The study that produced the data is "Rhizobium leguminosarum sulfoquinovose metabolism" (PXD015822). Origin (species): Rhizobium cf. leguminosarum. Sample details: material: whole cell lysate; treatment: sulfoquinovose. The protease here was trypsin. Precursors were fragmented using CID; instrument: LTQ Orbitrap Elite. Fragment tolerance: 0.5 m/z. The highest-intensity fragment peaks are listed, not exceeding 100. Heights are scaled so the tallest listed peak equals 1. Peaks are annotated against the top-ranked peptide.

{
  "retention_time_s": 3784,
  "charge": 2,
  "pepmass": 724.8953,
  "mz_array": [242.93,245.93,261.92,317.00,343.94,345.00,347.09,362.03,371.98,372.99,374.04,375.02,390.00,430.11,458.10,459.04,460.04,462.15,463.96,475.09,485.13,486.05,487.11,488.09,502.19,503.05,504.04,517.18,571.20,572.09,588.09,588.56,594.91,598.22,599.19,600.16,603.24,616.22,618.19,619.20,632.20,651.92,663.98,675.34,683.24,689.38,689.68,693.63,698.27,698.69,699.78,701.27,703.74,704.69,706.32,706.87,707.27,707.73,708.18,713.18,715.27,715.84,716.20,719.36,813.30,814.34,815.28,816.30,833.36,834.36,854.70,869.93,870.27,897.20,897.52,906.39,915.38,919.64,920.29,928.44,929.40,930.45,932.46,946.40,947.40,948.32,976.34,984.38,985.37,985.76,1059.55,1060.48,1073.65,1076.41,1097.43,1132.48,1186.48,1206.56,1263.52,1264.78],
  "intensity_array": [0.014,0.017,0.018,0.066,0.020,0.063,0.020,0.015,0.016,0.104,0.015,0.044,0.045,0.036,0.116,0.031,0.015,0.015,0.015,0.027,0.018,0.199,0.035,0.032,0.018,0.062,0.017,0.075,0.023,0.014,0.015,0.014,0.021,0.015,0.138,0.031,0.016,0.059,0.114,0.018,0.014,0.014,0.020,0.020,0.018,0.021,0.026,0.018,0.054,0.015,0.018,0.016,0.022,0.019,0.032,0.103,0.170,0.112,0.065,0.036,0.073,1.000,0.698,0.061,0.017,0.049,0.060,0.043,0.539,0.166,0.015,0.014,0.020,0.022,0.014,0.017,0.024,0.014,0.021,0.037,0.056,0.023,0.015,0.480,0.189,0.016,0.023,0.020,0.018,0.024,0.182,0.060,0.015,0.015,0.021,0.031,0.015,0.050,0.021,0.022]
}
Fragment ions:
  317.00 y3
  430.11 y4
  517.18 y5
  618.19 y6
  719.36 y7
  833.36 y8
  946.40 y9
  1059.55 y10
  1206.56 y11
  1263.52 y12
  390.00 b4
  503.05 b5
  616.22 b6
  1132.48 b11
  815.28 y8-H2O
  928.44 y9-H2O
  929.40 y9-NH3
  372.99 b4-NH3
  486.05 b5-NH3
  599.19 b6-NH3
  713.18 b7-NH3
  814.34 b8-NH3
  915.38 b9-NH3
  475.09 a5
  715.84 precursor-H2O++
  374.04 b4-NH3 M+1
  487.11 b5-NH3 M+1
  504.04 b5 M+1
  619.20 y6 M+1
  834.36 y8 M+1
  930.45 y9-NH3 M+1
  947.40 y9 M+1
  1060.48 y10 M+1
Leading candidate: QGGFIINTTSIAAR
Confidence in the match: 99%
Molecular formula: C63H105N19O20
Calculated monoisotopic mass: 1447.7783 Da
Precursor error: -1.6 ppm
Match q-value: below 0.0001